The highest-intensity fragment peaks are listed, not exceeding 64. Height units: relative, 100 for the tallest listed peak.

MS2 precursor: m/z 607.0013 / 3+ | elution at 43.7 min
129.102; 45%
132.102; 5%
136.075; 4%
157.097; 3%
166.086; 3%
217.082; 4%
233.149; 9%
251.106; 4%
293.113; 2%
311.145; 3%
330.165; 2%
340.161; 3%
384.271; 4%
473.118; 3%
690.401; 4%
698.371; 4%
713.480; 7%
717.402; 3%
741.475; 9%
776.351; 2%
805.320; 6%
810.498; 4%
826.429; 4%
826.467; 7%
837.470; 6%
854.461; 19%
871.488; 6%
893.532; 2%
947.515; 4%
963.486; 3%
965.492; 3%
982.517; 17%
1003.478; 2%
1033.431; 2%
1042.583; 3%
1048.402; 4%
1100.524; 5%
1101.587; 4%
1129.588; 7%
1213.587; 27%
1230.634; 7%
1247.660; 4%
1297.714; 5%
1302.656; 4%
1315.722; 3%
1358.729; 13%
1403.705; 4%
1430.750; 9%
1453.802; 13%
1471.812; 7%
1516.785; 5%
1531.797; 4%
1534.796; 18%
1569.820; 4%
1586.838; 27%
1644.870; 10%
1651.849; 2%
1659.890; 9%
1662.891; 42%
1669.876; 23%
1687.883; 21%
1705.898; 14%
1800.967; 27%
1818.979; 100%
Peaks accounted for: 132.102 is y_1 +I; 233.149 is y_2 +T; 690.401 is y_6; 837.470 is y_7 +F; 1534.796 is y_12; 1662.891 is y_13 +K; 157.097 is b_2 +GV; 717.402 is b_6; 854.461 is b_7 +H; 982.517 is b_8 +Q; 1129.588 is b_9 +F; 1230.634 is b_10 +T; 1358.729 is b_11 +K; 1471.812 is b_12 +I; 1586.838 is b_13 +D; 1687.883 is b_14 +T; 330.165 is y_3-H2O; 947.515 is y_8-H2O; 1516.785 is y_12-H2O; 1644.870 is y_13-H2O; 965.492 is b_8-NH3; 1453.802 is b_12-H2O; 1569.820 is b_13-NH3; 1669.876 is b_14-H2O; 129.102 is a_2; 826.467 is a_7; 1101.587 is a_9; 1659.890 is a_14; 1818.979 is prec; 217.082 is DT internal
Call: GVKFREHQFTKIDTI, probability 0.99
Chemical formula: C83H131N23O23
Mass error: +1.8 ppm
Matched intensity: 69%
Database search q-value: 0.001
Organism: Homo sapiens
Neutral mass: 1817.982 Da
Order not fixed by the main ion series: G1-V2, F4-E6

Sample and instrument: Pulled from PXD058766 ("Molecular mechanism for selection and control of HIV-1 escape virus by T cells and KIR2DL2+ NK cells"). Species in the dataset: Homo sapiens and Human immunodeficiency virus 1. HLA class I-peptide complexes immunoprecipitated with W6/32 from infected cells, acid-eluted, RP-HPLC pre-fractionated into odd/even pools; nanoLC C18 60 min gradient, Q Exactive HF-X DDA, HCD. Sample details: strain: CD4.221-C*12:02; material: B lymphoblastoid cells; treatment: HIV-1 NL4-3 infection; genotype: virus wild type; time: 3 days post infection; extract: HLA class I peptides (W6/32 immunoprecipitation); fraction: odd fraction pool. Take into account that no protease digestion was applied to these peptides.